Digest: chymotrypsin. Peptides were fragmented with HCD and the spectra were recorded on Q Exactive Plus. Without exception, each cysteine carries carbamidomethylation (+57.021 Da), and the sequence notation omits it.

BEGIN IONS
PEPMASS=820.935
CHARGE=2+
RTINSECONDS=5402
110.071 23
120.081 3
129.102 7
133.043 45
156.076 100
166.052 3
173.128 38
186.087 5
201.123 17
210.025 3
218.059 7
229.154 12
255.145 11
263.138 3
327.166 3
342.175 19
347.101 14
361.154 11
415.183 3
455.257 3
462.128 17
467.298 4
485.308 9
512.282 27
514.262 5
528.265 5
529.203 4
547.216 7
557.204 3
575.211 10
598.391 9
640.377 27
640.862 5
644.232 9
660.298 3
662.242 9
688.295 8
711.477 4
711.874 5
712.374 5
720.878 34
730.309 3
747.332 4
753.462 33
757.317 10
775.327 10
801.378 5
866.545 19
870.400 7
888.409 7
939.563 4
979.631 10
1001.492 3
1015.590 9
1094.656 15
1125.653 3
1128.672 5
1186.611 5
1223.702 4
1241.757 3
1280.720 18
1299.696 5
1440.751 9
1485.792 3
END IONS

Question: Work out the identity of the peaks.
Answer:
156.076 → y1
255.145 → y2
342.175 → y3
455.257 → y4
512.282 → y5
640.377 → y6
753.462 → y7
866.545 → y8
979.631 → y9
1094.656 → y10
1223.702 → y11
1280.720 → y12
640.862 → y12^2+
1440.751 → y13
720.878 → y13^2+
201.123 → b2
361.154 → b3
547.216 → b5
662.242 → b6
775.327 → b7
888.409 → b8
1001.492 → b9
1186.611 → b11
1299.696 → b12
1485.792 → b14
711.874 → y13-H2O^2+
529.203 → b5-H2O
644.232 → b6-H2O
757.317 → b7-H2O
870.400 → b8-H2O
173.128 → a2
747.332 → a7
218.059 → int CG
347.101 → int CGE
415.183 → int GEDL
462.128 → int CGED
110.071 → immonium H
133.043 → immonium C(cam)
712.374 → y13-H2O^2+ M+1

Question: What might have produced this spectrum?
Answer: SLCGEDLIIKGISVH
Probability: 0.90